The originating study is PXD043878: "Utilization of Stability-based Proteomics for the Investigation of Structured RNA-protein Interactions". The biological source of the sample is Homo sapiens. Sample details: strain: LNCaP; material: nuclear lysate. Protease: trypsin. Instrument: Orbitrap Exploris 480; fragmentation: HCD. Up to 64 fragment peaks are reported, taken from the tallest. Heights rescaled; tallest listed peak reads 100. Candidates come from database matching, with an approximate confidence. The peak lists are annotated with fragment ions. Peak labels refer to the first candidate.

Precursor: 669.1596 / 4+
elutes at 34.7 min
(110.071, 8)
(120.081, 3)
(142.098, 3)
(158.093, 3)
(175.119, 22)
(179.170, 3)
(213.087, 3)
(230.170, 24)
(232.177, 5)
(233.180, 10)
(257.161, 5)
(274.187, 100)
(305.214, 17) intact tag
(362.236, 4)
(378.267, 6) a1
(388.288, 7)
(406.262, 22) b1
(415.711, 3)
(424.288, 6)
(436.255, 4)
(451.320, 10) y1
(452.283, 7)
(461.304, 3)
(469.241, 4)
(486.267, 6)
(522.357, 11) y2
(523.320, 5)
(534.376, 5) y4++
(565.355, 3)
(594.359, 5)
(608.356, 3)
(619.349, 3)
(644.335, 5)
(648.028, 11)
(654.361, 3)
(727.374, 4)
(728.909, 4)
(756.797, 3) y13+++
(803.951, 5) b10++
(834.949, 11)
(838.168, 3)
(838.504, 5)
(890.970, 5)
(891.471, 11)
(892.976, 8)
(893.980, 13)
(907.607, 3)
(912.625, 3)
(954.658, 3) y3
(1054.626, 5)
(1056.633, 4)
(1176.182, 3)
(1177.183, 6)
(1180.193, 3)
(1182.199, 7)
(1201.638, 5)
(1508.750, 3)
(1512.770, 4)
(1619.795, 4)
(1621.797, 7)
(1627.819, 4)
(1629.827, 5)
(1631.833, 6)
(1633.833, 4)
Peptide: (tmtpro)-TPK(tmtpro)GPSSVEDIK(tmtpro)AK(tmtpro) (90%)
Monoisotopic mass: 2672.6219 Da
Intensity explained: 17%
Cleavages seen: 5 of 13
Source protein: Nucleophosmin (NPM1, P06748)